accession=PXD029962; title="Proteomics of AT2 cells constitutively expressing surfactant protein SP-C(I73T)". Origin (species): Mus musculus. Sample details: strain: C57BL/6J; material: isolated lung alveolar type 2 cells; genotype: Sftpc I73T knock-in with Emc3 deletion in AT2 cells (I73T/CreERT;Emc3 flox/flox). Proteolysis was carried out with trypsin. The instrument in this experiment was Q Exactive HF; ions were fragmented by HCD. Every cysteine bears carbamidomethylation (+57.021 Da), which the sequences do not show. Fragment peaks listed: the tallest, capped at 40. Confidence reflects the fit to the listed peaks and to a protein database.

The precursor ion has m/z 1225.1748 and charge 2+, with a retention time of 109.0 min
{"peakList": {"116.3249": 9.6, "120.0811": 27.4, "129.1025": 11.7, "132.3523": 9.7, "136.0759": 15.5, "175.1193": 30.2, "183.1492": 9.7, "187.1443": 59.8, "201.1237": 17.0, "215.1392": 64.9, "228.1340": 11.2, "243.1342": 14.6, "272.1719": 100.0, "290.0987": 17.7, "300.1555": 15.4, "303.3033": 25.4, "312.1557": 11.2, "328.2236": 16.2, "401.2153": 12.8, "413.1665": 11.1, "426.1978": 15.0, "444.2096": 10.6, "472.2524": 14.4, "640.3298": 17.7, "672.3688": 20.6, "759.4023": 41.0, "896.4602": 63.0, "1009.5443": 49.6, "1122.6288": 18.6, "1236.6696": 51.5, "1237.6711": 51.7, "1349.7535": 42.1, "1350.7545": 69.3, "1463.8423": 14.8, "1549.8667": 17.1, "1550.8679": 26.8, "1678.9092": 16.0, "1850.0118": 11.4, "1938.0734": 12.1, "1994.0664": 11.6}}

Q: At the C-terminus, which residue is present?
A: It is arginine (R).

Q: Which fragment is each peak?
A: 175.1193 [y1 +R], 272.1719 [y2 +P], 401.2153 [y3 +E], 472.2524 [y4 +A], 672.3688 [y6 +SL], 759.4023 [y7 +S], 896.4602 [y8 +H], 1009.5443 [y9 +I], 1122.6288 [y10 +I], 1236.6696 [y11 +N], 1349.7535 [y12 +I], 1549.8667 [y14 +SI], 1678.9092 [y15 +E], 215.1392 [b2 +TL], 328.2236 [b3 +L], 640.3298 [b7-H2O], 187.1443 [a2], 201.1237 [int. SI], 228.1340 [int. IN], 243.1342 [int. LE], 300.1555 [int. LEG], 1237.6711 [y11 M+1], 1350.7545 [y12 M+1], 1550.8679 [y14 M+1]

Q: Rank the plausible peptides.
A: TLLEGSGLESIINIIHSSLAEPR
Match probability: 99%

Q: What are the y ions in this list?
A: y1, y2, y3, y4, y6, y7, y8, y9, y10, y11, y12, y14 and y15.